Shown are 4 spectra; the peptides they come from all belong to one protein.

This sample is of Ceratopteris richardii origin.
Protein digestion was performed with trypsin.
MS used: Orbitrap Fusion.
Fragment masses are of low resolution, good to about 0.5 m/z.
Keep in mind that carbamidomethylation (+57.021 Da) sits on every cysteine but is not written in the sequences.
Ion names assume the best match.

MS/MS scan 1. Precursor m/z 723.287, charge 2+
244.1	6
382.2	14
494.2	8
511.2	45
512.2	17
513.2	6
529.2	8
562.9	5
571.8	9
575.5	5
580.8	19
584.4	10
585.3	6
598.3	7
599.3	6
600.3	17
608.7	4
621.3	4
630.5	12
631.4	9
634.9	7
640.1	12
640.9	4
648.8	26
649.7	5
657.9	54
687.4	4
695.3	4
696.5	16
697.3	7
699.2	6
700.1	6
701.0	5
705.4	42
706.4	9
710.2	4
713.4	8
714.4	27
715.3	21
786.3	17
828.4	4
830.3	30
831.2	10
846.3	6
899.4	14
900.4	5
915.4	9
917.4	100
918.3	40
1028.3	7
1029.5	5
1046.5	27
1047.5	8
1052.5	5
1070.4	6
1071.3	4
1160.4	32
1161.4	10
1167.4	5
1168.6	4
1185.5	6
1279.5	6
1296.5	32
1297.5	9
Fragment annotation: 513.2 y4 | 600.3 y5 +S | 715.3 y6 +D | 830.3 y7 +D | 917.4 y8 +S | 1046.5 y9 +E | 1160.4 y10 +N | 580.8 y10^2 | 630.5 y11^2 +V | 529.2 b5 | 846.3 b8 +SDD | 1070.4 b10 +SH | 1185.5 b11 +D | 657.9 b12^2 +E | 244.1 y2-NH3 | 899.4 y8-H2O | 1028.3 y9-H2O | 571.8 y10-H2O^2 | 382.2 b4-H2O | 511.2 b5-H2O | 598.3 b6-H2O | 713.4 b7-H2O | 828.4 b8-H2O | 915.4 b9-H2O | 1052.5 b10-H2O | 1167.4 b11-H2O | 1296.5 b12-H2O | 714.4 precursor-H2O^2 | 831.2 y7 13C | 900.4 y8-H2O 13C | 918.3 y8 13C | 1029.5 y9-H2O 13C | 1047.5 y9 13C | 1071.3 b10 13C | 1161.4 y10 13C | 1168.6 b11-H2O 13C | 1297.5 b12-H2O 13C
Sequence: EGVNESDDSHDEL (confidence 99%)

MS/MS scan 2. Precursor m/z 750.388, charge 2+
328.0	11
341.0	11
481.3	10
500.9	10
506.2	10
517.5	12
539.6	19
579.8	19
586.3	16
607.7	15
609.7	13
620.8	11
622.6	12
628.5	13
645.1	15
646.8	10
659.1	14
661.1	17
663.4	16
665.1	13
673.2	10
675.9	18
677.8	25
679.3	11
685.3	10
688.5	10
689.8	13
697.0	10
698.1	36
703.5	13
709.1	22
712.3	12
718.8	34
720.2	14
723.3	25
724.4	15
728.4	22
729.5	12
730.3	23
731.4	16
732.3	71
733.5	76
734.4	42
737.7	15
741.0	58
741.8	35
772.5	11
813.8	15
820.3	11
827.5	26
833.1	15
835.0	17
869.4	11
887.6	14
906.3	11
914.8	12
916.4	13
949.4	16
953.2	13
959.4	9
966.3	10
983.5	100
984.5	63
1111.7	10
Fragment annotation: 586.3 y5 | 673.2 y6 +S | 772.5 y7 +V | 983.5 y9 +PN | 1111.7 y10 +K | 728.4 b7 | 827.5 b8 +V | 741.0 precursor-H2O^2 | 729.5 b7 13C | 984.5 y9 13C
Sequence: ATSEKPNVSPENVK (confidence 99%)

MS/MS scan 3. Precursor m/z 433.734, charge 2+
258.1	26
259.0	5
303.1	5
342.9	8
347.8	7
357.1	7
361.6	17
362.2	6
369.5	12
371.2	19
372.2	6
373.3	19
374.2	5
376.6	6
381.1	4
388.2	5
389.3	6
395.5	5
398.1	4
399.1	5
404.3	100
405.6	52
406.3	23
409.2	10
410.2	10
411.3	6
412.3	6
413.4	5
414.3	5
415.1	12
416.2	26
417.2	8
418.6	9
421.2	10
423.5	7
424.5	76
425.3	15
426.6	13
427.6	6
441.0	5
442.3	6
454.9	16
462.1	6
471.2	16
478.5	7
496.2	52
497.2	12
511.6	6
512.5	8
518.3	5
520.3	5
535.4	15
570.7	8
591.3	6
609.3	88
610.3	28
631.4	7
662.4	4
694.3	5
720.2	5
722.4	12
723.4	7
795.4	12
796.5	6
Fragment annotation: 409.2 y3 +FDK | 496.2 y4 +S | 609.3 y5 +L | 722.4 y6 +I | 361.6 y6^2 | 258.1 b3 +SGI | 371.2 b4 +L | 591.3 y5-H2O | 424.5 precursor-H2O^2 | 372.2 b4 13C | 497.2 y4 13C | 610.3 y5 13C | 723.4 y6 13C
Sequence: SGILSFDK (confidence 99%)

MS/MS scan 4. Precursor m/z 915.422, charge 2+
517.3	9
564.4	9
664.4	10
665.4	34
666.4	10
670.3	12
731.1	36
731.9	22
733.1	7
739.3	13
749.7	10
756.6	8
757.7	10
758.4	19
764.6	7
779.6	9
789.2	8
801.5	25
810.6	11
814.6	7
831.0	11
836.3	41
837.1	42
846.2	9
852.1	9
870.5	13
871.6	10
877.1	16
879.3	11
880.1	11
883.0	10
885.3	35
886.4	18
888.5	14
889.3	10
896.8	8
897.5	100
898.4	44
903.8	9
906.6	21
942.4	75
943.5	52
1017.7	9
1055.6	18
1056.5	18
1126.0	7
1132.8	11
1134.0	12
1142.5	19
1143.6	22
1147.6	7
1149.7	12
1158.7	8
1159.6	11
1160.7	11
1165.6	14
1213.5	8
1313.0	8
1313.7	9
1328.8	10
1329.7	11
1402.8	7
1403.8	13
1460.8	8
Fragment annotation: 564.4 y4 | 665.4 y5 +T | 885.3 y7 +GY | 942.4 y8 +G | 1055.6 y9 +L | 1142.5 y10 +S | 1213.5 y11 +A | 1328.8 y12 +D | 801.5 y14^2 +SW | 888.5 b8 | 1165.6 b11 +GGY | 670.3 b6-H2O | 870.5 b8-H2O | 1147.6 b11-H2O | 906.6 precursor-H2O^2 | 666.4 y5 13C | 886.4 y7 13C | 889.3 b8 13C | 943.5 y8 13C
Sequence: EVSWDASLGGYTM[Oxidation]ELR (confidence 99%)

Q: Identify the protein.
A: Uncharacterized protein (KP509_30G063000, A0A8T2R315).

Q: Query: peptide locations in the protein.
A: EVSWDASLGGYTMELR (261-276), SGILSFDK (539-546), ATSEKPNVSPENVK (571-584), EGVNESDDSHDEL (906-918).

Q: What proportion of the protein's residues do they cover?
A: They account for 51 of the protein's 918 residues (6%).